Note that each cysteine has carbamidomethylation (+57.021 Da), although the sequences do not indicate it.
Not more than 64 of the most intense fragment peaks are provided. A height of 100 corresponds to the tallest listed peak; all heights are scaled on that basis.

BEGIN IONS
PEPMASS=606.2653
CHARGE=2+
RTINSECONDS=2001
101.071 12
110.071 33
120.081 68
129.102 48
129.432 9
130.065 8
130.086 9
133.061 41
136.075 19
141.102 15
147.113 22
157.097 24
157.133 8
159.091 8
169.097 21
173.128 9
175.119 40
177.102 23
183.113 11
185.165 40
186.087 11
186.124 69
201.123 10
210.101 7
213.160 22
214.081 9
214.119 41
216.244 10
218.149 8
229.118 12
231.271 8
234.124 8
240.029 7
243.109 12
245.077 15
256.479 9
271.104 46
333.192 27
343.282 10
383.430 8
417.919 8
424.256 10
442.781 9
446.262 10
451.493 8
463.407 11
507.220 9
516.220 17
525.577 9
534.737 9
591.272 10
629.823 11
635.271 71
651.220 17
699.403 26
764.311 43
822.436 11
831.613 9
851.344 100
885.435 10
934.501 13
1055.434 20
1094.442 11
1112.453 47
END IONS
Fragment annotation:
120.081 → imm F
129.102 → a2
157.097 → b2
159.091 → imm W
175.119 → y1
186.124 → a3
214.119 → b3
635.271 → y5
764.311 → y6
851.344 → b9
1055.434 → y9
1094.442 → y10-H2O
1112.453 → y10
Top hit: VGGFSEGGCWR, 99%
Chemical formula: C52H74N16O16S | Calculated mass: 1210.5189 Da | Precursor mass error: -2.4 ppm | Cleavages seen: 7 of 10 | From protein: Probable multifunctional mycocerosic acid synthase membrane-associated Mas (mas, I6Y231) | Position in protein: 1504-1514 | Species: Mycobacterium tuberculosis | Observed mass: 1210.516 Da

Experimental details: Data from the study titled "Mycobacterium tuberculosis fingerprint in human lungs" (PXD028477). Species listed for the study: Homo sapiens and Mycobacterium tuberculosis H37Rv. The sample: material: exhaled breath condensate; extract: total protein, trypsin digest. Digest: trypsin. Tandem mass spectra were obtained on Q Exactive HF-X.